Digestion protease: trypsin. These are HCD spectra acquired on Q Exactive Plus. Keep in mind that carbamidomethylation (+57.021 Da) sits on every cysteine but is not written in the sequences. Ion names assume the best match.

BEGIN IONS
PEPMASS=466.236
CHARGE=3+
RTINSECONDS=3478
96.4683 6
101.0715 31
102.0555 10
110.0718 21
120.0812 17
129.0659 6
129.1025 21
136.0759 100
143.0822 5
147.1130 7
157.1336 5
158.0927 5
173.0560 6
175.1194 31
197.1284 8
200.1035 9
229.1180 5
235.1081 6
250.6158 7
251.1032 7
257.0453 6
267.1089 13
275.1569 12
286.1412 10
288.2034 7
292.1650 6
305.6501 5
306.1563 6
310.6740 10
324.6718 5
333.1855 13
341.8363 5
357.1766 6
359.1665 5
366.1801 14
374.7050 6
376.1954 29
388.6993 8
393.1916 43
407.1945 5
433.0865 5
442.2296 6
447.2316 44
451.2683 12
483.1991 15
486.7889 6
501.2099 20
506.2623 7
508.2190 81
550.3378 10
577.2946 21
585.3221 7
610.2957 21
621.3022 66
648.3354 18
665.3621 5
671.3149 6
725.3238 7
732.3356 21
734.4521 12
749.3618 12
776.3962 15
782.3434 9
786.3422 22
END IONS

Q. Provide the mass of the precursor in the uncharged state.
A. It is 1395.686 Da, since (m/z − 1.00728) × 3 gives that value.

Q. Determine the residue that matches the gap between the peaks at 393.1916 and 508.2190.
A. Here the gap is 115.0274, a match for aspartate (D) with its residue mass of 115.0269.

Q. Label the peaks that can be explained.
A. [(101.0715, "Q immonium"), (136.0759, "Y immonium"), (143.0822, "AA internal"), (158.0927, "y1-NH3"), (175.1194, "y1"), (200.1035, "AQ internal"), (229.1180, "LD internal"), (286.1412, "DVA internal"), (292.1650, "b2"), (306.1563, "y2"), (324.6718, "b6²⁺"), (357.1766, "QLD internal"), (366.1801, "y6-H2O²⁺"), (388.6993, "b7²⁺"), (393.1916, "y3"), (407.1945, "b3"), (506.2623, "b4"), (508.2190, "y4"), (577.2946, "b5"), (621.3022, "y5"), (648.3354, "b6"), (732.3356, "y6-NH3"), (749.3618, "y6"), (776.3962, "b7")]

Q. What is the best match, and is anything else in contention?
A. YKDVAAQLDSMR
Est. probability: 99%

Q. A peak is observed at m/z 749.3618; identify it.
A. At m/z 749.3618: y6, corresponding to the last 6 residues (QLDSMR), charge 1+.

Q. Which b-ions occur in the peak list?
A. b2, b3, b4, b5, b6 and b7.